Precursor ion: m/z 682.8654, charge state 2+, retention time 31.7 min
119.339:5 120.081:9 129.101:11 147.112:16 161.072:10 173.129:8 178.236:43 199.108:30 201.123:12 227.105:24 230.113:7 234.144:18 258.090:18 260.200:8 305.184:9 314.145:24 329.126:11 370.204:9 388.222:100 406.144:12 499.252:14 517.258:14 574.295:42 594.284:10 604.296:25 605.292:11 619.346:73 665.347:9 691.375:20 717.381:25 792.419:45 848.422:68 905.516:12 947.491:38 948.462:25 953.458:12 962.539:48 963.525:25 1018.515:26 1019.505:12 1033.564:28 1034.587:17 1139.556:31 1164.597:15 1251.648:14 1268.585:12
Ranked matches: {"ISMAGLTTSTVQR": "99%"}
Mods: none | Elemental formula: C56H101N17O20S | Calculated mass: 1363.7129 Da | Mass error: +2.4 ppm | Share of listed intensity explained: 23% | Cleavages seen: 7 of 12 | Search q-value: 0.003 | Order taken from the database: T8-R13
Annotated peaks: 691.38: y6 | 792.42: y7 +T | 905.52: y8 +L | 962.54: y9 +G | 1033.56: y10 +A | 1164.60: y11 +M | 1251.65: y12 +S | 201.12: b2 +IS | 574.30: y11-NH3^2 | 173.13: a2

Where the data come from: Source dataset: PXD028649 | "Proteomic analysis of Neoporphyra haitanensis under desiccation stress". Sample: Pyropia haitanensis. Sample conditions: material: thalli; treatment: hydrated (control). Peptides were produced with trypsin as the protease. Instrument: Orbitrap Fusion Lumos (fragmentation by HCD).